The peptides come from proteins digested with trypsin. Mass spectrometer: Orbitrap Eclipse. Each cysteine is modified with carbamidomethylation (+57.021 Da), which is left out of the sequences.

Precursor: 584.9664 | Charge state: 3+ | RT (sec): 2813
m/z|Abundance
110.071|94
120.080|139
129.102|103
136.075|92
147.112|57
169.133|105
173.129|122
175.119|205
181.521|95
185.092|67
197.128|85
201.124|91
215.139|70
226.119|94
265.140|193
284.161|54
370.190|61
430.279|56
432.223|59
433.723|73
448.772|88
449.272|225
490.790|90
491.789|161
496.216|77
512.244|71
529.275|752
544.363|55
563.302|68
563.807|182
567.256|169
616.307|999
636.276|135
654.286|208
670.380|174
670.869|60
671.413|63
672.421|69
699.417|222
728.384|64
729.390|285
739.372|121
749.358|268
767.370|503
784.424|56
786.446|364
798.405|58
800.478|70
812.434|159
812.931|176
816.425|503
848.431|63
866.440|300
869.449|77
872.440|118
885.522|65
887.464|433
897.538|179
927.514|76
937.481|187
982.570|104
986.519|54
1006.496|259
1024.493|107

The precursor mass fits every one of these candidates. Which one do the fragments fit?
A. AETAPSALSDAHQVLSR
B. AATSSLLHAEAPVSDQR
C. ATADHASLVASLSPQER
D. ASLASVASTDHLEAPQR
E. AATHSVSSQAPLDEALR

Final answer: C, ATADHASLVASLSPQER.

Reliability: 0.99
Fragment annotation: 110.071 [immonium H]; 173.129 [SL-CO internal]; 175.119 [y1]; 185.092 [SP internal]; 201.124 [SL internal]; 226.119 [b3-H2O]; 265.140 [y4 2+]; 432.223 [y3]; 433.723 [b9 2+]; 496.216 [b5]; 512.244 [y4-NH3]; 529.275 [y4]; 567.256 [b6]; 616.307 [y5]; 636.276 [b7-H2O]; 654.286 [b7]; 729.390 [y6]; 739.372 [a8]; 749.358 [b8-H2O]; 767.370 [b8]; 798.405 [y7-H2O]; 816.425 [y7]; 848.431 [b9-H2O]; 866.440 [b9]; 869.449 [y8-H2O]; 887.464 [y8]; 937.481 [b10]; 986.519 [y9]; 1006.496 [b11-H2O]; 1024.493 [b11]